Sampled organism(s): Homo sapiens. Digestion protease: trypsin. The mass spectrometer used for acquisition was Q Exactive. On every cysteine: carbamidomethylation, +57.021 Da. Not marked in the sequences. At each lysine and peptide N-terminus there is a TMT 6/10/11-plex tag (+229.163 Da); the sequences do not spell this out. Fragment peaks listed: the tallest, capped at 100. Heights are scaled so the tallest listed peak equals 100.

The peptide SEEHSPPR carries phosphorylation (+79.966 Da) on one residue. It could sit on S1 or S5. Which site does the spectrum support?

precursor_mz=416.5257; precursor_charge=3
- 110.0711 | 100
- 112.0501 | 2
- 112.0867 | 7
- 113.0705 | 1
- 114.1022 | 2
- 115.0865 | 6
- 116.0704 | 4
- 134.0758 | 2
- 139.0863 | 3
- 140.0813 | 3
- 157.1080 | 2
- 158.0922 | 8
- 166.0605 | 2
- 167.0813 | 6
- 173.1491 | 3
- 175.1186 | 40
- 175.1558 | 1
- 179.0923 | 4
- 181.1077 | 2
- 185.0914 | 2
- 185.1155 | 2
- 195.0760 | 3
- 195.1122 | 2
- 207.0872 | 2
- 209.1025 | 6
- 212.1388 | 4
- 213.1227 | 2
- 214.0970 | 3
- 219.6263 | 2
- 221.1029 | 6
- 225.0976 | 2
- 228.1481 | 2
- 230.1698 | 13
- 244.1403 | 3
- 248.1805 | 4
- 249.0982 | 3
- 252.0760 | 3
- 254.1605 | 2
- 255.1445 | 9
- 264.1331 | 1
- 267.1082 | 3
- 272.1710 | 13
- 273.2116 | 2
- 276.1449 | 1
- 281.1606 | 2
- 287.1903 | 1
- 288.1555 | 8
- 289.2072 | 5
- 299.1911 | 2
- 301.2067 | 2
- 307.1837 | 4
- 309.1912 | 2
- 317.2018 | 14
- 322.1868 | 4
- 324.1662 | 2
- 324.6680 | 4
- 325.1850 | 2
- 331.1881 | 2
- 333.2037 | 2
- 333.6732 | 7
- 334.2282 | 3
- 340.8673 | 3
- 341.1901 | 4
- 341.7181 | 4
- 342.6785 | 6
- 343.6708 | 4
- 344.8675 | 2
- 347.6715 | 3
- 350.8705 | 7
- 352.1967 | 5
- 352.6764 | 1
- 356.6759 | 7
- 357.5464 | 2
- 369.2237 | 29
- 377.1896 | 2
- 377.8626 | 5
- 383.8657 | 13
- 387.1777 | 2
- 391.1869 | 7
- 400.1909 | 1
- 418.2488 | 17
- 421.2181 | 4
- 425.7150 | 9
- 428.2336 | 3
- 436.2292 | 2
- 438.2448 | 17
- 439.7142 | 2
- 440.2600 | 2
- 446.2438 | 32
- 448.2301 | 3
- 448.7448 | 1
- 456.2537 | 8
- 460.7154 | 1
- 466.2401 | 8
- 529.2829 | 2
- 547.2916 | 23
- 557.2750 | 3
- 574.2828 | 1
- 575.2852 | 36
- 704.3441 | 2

S5 fits b1 at 317.2018, b2 at 446.2438 and b3 at 575.2852; the alternative, S1, fails to. SEEHS(+79.97)PPR, with S5 as the site.

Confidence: 0.99
Fragment matches: 110.0711 immonium H, 175.1186 y1, 575.2852 b3, 446.2438 b2, 369.2237 y3, 547.2916 a3, 418.2488 a2, 438.2448 y4-H3PO4, 317.2018 b1, 230.1698 whole tag, 383.8657 precursor-H3PO4^3+, 272.1710 y2, 255.1445 y2-NH3, 288.1555 y5-H3PO4^2+, 158.0922 y1-NH3, 112.0867 immonium R-NH3, 356.6759 b4^2+, 391.1869 b5-H3PO4^2+, 289.2072 a1, 352.1967 y3-NH3, 557.2750 b3-H2O, 347.6715 b4-H2O^2+, 249.0982 int(EH-H2O), 267.1082 int(EH), 428.2336 b2-H2O, 254.1605 y2-H2O, 439.7142 b6-H3PO4^2+, 157.1080 y1-H2O, 195.1122 int(PP), 704.3441 y6-H3PO4, 219.6263 y4-H3PO4^2+, 225.0976 y5^3+, 185.1155 y3^2+, 352.6764 y6-H3PO4^2+